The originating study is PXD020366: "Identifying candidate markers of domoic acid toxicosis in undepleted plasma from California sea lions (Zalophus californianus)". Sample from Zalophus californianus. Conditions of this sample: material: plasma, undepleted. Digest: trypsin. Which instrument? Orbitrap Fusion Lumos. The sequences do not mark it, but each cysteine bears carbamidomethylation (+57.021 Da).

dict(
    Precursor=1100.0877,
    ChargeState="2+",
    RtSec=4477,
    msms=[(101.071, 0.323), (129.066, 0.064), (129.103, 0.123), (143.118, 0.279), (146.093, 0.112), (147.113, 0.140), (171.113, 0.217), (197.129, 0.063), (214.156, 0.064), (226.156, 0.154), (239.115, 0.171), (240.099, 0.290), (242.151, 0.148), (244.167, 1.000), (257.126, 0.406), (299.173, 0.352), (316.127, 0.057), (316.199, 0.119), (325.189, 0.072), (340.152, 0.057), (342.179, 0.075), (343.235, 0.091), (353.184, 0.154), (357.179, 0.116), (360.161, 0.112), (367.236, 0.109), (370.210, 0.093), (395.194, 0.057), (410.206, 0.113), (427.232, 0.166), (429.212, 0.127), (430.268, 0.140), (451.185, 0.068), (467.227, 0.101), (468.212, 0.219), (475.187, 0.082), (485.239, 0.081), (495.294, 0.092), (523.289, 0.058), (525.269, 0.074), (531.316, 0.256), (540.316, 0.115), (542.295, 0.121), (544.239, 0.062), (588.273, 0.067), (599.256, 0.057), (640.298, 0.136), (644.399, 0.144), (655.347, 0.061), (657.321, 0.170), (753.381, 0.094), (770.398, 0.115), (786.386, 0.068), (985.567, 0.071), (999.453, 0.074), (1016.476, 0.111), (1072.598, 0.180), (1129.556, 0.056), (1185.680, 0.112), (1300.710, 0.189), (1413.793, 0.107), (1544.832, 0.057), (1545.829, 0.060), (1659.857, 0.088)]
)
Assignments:
mz,ion
147.113,y1
244.167,y2
343.235,y3
430.268,y4
531.316,y5
644.399,y6
985.567,y9
1072.598,y10
1185.680,y11
1300.710,y12
1413.793,y13
1544.832,y14
1659.857,y15
171.113,b2
299.173,b3
427.232,b4
540.316,b5
655.347,b6
786.386,b7
129.103,y1-H2O
226.156,y2-H2O
410.206,b4-NH3
523.289,b5-NH3
143.118,a2
197.129,int VP
214.156,int LQ-CO
242.151,int LQ
257.126,int QQ
316.127,int SNN
342.179,int NNL
357.179,int QLD
360.161,int LDM
370.210,int LQQ
429.212,int LSNN
475.187,int DMLD
485.239,int QQLD
101.071,Imm-Q
1545.829,y14 13C
Possible identities:
1. GLQQLDMLDLSNNLLTSVPK, 99%
Modifications: none
Molecular formula: C95H163N25O32S
Calculated mass: 2198.1617 Da
Explained intensity: 68%
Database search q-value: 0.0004
Protein match: Leucine-rich alpha-2-glycoprotein (LRG1, A0A6J2C9H9)
Location: 265-284
Neutral mass: 2198.161 Da
Residues the ladder does not order: G1-L2, N12-L14